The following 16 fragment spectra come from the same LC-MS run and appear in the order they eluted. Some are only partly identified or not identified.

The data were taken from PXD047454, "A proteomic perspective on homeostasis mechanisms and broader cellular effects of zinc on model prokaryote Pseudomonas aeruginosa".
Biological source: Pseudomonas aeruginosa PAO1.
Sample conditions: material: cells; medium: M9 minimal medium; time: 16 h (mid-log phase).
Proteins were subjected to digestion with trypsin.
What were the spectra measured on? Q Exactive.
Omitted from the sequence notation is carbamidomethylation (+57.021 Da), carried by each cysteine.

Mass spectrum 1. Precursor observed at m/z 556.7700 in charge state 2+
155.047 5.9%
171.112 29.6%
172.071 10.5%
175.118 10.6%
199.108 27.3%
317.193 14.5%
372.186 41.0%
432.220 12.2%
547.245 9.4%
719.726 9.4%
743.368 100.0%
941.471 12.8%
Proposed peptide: GNPTPVDDAAR (0.99)
Marked peaks:
155.047	b2-NH3
171.112	internal-PT-CO
172.071	b2
175.118	y1
199.108	internal-PT
317.193	y3
372.186	y7(2+)
432.220	y4
547.245	y5
743.368	y7
941.471	y9

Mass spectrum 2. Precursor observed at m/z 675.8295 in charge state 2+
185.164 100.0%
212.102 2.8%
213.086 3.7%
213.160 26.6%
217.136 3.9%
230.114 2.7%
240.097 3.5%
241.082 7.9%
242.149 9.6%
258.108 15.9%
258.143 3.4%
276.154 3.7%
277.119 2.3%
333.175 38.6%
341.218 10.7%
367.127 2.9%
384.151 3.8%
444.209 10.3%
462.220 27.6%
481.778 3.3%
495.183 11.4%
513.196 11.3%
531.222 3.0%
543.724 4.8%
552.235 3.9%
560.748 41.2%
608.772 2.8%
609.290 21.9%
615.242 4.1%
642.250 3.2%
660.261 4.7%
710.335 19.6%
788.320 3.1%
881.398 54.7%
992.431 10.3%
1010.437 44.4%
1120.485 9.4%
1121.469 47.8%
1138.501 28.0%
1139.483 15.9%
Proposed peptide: VIQEGNTFEGEK (0.99)
Marked peaks:
185.164	a2
213.160	b2
230.114	internal-QE-CO
240.097	internal-QE-H2O
242.149	internal-IQ
258.108	internal-QE
258.143	y2-H2O
276.154	y2
277.119	internal-FE
333.175	y3
341.218	b3
444.209	y4-H2O
462.220	y4
560.748	y10-H2O(2+)
609.290	y5
710.335	y6
881.398	y8
992.431	y9-H2O
1010.437	y9
1120.485	y10-H2O
1121.469	y10-NH3
1138.501	y10

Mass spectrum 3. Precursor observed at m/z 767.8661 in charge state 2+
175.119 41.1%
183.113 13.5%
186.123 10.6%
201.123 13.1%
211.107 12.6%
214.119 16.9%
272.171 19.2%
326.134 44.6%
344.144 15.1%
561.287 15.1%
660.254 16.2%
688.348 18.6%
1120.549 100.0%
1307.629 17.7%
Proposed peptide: EVDAPTYAQAWQR (0.90)
Marked peaks:
175.119	y1
201.123	a2
211.107	b2-H2O
326.134	b3-H2O
344.144	b3
688.348	y5
1120.549	y9

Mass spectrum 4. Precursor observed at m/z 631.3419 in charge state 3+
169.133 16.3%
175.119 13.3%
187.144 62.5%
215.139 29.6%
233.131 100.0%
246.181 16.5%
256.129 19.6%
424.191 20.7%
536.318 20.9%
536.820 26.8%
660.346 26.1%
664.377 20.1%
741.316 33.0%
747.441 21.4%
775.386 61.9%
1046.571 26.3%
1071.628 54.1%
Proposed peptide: M(ox)IYAAPGTPGAVVTFKPR (0.60)
Marked peaks:
175.119	y1
233.131	a2
256.129	internal-PGT
424.191	b3
536.318	y10(2+)
536.820	y10(2+)+i
747.441	y6
1071.628	y10

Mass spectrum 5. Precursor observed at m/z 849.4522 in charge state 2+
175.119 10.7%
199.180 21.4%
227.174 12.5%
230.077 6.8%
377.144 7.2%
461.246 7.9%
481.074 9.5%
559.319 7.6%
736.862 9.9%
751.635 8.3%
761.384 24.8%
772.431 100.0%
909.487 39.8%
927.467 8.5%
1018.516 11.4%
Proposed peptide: LLFNDSVHPTITGQR (0.90)
Marked peaks:
175.119	y1
199.180	a2
227.174	b2
230.077	internal-ND
377.144	internal-FND
461.246	y4
772.431	y7
909.487	y8

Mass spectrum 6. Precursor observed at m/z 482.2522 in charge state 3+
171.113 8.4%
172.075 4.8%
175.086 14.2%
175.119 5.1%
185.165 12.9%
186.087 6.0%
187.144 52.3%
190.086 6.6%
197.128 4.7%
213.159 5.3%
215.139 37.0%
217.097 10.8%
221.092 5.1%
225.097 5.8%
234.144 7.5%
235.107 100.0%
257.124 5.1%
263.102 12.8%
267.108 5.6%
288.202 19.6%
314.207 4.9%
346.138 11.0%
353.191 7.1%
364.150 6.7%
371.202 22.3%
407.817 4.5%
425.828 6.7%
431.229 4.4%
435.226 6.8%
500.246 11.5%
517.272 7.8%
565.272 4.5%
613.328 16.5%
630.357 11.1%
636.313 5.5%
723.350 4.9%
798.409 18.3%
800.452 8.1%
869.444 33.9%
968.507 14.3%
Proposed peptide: DFTLVAGQLEHSK (0.99)
Marked peaks:
171.113	internal-VA
185.165	internal-LV-CO
186.087	internal-GQ
187.144	internal-TL-CO
197.128	internal-TL-H2O
213.159	internal-LV
215.139	internal-TL
225.097	internal-HS
234.144	y2
235.107	a2
257.124	internal-AGQ
263.102	b2
267.108	internal-EH
314.207	internal-TLV
346.138	b3-H2O
353.191	y3-H2O
364.150	b3
371.202	y3
435.226	y8(2+)
500.246	y4
613.328	y5
798.409	y7
869.444	y8
968.507	y9

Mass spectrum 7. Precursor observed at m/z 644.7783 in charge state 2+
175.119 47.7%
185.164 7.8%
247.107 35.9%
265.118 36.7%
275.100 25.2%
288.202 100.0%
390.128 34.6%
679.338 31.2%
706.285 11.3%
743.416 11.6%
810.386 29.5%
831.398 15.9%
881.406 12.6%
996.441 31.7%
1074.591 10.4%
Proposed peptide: EYDAMFEDIR (0.99)
Marked peaks:
175.119	y1
265.118	a2
275.100	b2-H2O
288.202	y2
390.128	b3-H2O
679.338	y5
810.386	y6
996.441	y8

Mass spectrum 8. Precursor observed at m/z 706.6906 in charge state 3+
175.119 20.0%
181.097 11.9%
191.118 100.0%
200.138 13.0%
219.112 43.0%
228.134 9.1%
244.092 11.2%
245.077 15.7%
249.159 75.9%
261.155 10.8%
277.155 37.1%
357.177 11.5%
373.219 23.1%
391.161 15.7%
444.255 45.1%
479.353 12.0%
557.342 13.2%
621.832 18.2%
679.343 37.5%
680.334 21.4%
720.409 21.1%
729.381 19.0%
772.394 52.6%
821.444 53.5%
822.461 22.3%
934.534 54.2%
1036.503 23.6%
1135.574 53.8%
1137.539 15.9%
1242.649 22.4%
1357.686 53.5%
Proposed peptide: AFENLSVDGGGHLTYLAPTR (0.99)
Marked peaks:
175.119	y1
191.118	a2
200.138	internal-NL-CO
219.112	b2
228.134	internal-NL
244.092	internal-EN
249.159	internal-YL-CO
277.155	internal-YL
357.177	internal-ENL
373.219	y3
391.161	internal-FEN
444.255	y4
557.342	y5
621.832	y12(2+)
679.343	y13(2+)
720.409	y6
772.394	y15(2+)
821.444	y7
934.534	y8
1242.649	y12
1357.686	y13

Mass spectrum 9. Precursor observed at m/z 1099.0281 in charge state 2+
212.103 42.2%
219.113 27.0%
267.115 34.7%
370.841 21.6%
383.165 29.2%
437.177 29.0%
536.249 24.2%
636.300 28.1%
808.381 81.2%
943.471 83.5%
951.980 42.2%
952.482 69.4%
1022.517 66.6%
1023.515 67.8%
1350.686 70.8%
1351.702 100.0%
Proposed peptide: YMPNGNAVTNITLATSESWK (0.90)
Marked peaks:
212.103	internal-PN
267.115	a2
383.165	internal-PNGN
636.300	y5
808.381	y7
943.471	y18-NH3(2+)
951.980	y18(2+)
952.482	y18(2+)+i
1022.517	y9
1023.515	y9+i
1350.686	y12

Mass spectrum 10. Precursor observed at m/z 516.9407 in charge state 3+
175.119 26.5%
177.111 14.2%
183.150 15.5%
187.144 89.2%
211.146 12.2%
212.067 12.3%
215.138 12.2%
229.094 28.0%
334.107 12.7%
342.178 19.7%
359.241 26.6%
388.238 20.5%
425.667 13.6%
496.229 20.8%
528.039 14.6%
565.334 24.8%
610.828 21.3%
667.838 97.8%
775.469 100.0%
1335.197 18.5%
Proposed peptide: NNLGEM(ox)VPLASFIK (0.90)
Marked peaks:
212.067	b2-NH3
229.094	b2
334.107	internal-GEM(ox)
342.178	b3
388.238	y7(2+)
565.334	y5
775.469	y7

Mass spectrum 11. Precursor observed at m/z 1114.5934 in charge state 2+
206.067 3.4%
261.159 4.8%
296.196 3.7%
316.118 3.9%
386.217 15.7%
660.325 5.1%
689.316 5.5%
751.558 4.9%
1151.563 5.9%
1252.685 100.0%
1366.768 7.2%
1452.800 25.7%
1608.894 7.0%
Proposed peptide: IFTEEGVSIPVTVIEVEPNR (0.90)
Marked peaks:
261.159	b2
386.217	y3
1252.685	y11
1452.800	y13
1608.894	y15

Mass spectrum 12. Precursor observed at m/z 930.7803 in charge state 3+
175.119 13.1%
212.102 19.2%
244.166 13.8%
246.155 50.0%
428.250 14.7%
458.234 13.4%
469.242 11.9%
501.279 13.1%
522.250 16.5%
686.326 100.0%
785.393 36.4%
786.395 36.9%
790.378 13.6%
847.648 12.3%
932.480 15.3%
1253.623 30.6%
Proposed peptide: SGIAAENFPFCTIEPNSGIVPMPDAR (0.90)
Marked peaks:
175.119	y1
212.102	internal-PN
246.155	y2
458.234	y4
686.326	y6
785.393	y7
786.395	y7+i
1253.623	y12

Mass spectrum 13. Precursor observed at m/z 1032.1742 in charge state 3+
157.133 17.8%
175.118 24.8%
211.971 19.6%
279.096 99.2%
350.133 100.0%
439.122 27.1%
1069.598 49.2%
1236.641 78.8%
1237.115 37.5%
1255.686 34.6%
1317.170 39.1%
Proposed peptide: YDAICPLDNAWALHQAWPNSELQIIR (0.60)
Marked peaks:
175.118	y1
279.096	b2
350.133	b3
1069.598	y9
1236.641	y21(2+)
1255.686	y10

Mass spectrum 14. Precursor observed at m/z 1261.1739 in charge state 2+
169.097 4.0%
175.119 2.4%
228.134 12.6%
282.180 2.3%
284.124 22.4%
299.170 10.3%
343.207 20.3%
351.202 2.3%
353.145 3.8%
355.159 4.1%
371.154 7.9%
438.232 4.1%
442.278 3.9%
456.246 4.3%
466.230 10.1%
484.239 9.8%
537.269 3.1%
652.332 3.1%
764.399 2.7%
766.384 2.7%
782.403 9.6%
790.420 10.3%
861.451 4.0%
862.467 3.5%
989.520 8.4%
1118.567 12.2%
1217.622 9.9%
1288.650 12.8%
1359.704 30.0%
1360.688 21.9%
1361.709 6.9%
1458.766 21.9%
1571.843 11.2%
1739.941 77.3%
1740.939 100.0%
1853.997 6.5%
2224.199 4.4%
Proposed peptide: VQAPADSLPALVAAVEQAGYQVPAR (0.99)
Marked peaks:
169.097	internal-AP
175.119	y1
228.134	b2
282.180	internal-LPA
284.124	internal-PAD
299.170	b3
343.207	y3
355.159	internal-APAD
371.154	internal-PADS
442.278	y4
484.239	internal-PADSL
764.399	b8-H2O
782.403	b8
790.420	y7
861.451	y8
989.520	y9
1118.567	y10
1217.622	y11
1288.650	y12
1359.704	y13
1458.766	y14
1571.843	y15
1739.941	y17
1740.939	y17+i

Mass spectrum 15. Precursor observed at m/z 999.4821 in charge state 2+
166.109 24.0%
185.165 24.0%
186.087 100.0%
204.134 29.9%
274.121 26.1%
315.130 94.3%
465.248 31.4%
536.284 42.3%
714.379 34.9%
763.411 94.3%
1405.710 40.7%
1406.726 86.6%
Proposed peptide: NAEFMSLAEIEGGIANFGK (0.90)
Marked peaks:
186.087	b2
204.134	y2
315.130	b3
465.248	y4
536.284	y5
763.411	y8

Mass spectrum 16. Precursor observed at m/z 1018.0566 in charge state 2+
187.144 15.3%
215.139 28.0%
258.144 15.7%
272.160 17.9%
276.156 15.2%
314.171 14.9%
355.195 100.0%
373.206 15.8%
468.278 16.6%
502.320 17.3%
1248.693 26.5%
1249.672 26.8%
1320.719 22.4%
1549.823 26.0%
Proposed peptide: SAITITEAAQAYLAELLEK (0.90)
Marked peaks:
187.144	internal-IT-CO
215.139	internal-IT
258.144	y2-H2O
272.160	b3
276.156	y2
314.171	internal-LAE
355.195	b4-H2O
373.206	b4
468.278	b5-H2O
502.320	y4
1248.693	y11
1549.823	y14